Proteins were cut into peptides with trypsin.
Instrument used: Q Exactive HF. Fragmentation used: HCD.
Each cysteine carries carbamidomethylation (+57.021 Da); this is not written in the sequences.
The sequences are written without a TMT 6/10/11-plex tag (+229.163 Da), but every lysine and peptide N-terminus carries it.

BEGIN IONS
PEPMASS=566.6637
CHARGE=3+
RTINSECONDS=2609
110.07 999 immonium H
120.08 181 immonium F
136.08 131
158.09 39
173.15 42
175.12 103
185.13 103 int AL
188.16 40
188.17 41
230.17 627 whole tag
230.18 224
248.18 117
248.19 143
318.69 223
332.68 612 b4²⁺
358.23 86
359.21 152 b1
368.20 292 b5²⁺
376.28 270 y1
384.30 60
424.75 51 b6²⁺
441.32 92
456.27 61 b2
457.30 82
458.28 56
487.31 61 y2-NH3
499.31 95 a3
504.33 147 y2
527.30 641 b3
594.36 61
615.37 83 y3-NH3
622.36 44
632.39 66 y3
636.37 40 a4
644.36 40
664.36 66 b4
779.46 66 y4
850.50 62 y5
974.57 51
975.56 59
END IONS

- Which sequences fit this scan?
  EPAHALAFQQK (99%)

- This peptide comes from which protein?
  RNA-binding protein 33 (RBM33, Q96EV2), residues 1142 to 1152.